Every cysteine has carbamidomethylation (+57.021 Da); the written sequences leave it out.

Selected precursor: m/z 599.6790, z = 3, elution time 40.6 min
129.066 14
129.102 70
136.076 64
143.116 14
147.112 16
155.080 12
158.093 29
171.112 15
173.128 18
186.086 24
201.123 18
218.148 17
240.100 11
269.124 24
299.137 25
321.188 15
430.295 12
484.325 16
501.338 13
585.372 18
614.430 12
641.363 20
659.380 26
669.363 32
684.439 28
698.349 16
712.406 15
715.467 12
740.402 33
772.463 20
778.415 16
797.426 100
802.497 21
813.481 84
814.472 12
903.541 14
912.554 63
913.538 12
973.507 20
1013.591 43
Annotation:
| m/z | ion |
|---|---|
| 147.11 | y1 |
| 218.15 | y2 |
| 430.30 | y4 |
| 501.34 | y5 |
| 715.47 | y7 |
| 802.50 | y8 |
| 903.54 | y9 |
| 171.11 | b2 |
| 669.36 | b6 |
| 740.40 | b7 |
| 797.43 | b8 |
| 129.10 | y1-H2O |
| 201.12 | y2-NH3 |
| 143.12 | a2 |
| 712.41 | a7 |
Proposed peptides:
- VANREVAGPTSTLALVAK | 0.99
PTMs: none
Chemical formula: C78H137N23O25
Error: -0.2 ppm
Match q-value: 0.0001
Protein: Cytochrome b-c1 complex subunit 2, mitochondrial (ASPBRDRAFT_56991, A0A1L9UC73)
Protein positions: 51-68
Protein's organism: Aspergillus brasiliensis
Precursor neutral mass: 1796.015 Da

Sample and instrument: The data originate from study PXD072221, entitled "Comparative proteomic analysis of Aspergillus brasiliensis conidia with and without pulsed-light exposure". Species sampled: Aspergillus brasiliensis CBS 101740. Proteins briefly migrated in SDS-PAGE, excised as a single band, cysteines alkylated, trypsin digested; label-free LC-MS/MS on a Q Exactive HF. Sample details: strain: CBS 101740; material: conidia; treatment: pulsed light; dose: 1.24 J/cm2. The peptides come from proteins digested with trypsin. Acquired on Q Exactive HF.